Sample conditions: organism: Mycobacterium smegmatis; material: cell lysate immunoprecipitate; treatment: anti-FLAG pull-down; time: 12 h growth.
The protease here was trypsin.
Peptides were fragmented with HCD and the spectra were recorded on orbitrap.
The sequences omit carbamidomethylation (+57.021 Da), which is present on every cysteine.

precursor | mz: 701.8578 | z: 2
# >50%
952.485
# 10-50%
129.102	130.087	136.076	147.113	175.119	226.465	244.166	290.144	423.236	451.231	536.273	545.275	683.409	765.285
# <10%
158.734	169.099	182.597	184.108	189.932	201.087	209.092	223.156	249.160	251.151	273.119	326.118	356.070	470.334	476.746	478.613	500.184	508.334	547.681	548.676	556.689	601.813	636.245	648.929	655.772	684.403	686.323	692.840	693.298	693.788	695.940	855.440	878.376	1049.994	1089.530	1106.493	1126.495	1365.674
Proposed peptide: AEIHPELSVHDR
Certainty: high, 99%
Chemical formula: C60H95N19O20; Calculated mass: 1401.7001 Da; Explained intensity: 47%; Bond coverage: 6 of 11; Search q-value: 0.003; Measured neutral mass: 1401.701 Da; Order not fixed by the main ion series: A1-E2, E6-H10
Fragment assignments: y1 = 175.119 | b2 = 201.087 | internal-IH-CO = 223.156 | internal-IH = 251.151 | y2-NH3 = 273.119 | y2 = 290.144 | a4 = 423.236 | b4 = 451.231 | y8++ = 476.746 | y9-H2O++ = 536.273 | y9++ = 545.275 | y10++ = 601.813 | y7 = 855.440 | y8 = 952.485 | y9 = 1089.530